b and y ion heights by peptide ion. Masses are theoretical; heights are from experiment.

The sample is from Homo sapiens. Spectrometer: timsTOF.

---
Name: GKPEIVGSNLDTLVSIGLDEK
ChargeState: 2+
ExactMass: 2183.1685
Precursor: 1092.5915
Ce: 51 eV
mz_array: [276.1554,391.1823,412.2191,504.2664,525.3031,561.2878,624.3715,674.3719,681.3930,761.4039,860.4724,973.5565,1074.6041,1189.6311,1324.7107]
intensity_array: [45,53,53,57,53,20,42,26,46,100,51,36,41,27,53]
annotation: ["y2","y3","b4","y4","b5","y5","b6","y6","b7","y7","y8","y9","y10","y11","b13"]

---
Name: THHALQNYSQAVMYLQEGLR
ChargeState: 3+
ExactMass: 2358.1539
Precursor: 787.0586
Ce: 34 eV
mz_array: [345.2245,401.7014,474.2671,526.7490,554.7946,560.2939,590.3132,590.7783,602.3256,626.2969,688.3525,715.4097,741.3513,822.8830,878.4730,965.4588,1009.5135,1052.4908,1108.5819,1179.6190,1180.5494,1307.6776]
intensity_array: [42,100,62,50,59,58,21,38,36,73,35,57,62,34,52,37,20,48,41,23,35,33]
annotation: ["y3","b7++","y4","b9++","y9++","b5","y10++","b10++","y5","b11++","b6","y6","b13++","b14++","y7","b8","y8","b9","y9","y10","b10","y11"]

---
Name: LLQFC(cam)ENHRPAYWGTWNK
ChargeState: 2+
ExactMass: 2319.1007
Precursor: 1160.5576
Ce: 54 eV
mz_array: [447.2350,605.3042,1042.4774,1122.5367,1198.5786]
intensity_array: [93,81,60,100,70]
annotation: ["y3","y5","b8","y9","b9"]